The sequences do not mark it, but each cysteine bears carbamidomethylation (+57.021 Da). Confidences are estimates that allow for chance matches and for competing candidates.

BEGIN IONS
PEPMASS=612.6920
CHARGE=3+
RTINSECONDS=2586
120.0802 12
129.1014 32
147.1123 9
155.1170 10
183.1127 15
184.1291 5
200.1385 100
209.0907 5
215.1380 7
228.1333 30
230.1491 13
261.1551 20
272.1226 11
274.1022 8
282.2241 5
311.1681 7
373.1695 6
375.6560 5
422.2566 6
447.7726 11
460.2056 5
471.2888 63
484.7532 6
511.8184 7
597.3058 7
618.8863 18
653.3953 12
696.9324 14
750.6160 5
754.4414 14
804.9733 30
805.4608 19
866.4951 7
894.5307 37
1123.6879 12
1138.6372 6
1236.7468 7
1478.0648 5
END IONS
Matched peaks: 147.1123 y1 +K; 261.1551 y2 +N; 471.2888 y4 +PL; 894.5307 y8; 447.7726 y8^2; 511.8184 y9^2 +K; 1123.6879 y10 +T; 1236.7468 y11 +L; 618.8863 y11^2; 696.9324 y13^2 +GV; 754.4414 y14^2 +D; 804.9733 y15^2 +T; 228.1333 b2 +NL; 129.1014 y1-H2O; 311.1681 b3-H2O; 200.1385 a2; 215.1380 LT internal; 230.1491 TK internal; 272.1226 DGV internal; 274.1022 TDG internal; 373.1695 TDGV internal
Likeliest peptide: NLTDGVLTKPNVIPLNK (confidence 99%)
Modifications: none; Chemical formula: C82H142N22O25; Precursor mass error: +1.4 ppm; Bond coverage: 10 of 16; Protein: UBA domain-containing protein (CELE_T24B8.7, G5EG81); Position in protein: 1338-1354; Species: Caenorhabditis elegans; Residues whose order the peaks leave open: N1-L2, G5-V6, P10-I13, P14-L15

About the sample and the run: Source organism: Caenorhabditis elegans. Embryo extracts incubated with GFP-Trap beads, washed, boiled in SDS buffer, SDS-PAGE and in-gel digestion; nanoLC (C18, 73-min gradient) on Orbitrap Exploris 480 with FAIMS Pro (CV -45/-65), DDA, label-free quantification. Protein cleavage by trypsin. Fragment spectra were generated by HCD and measured on Orbitrap Exploris 480.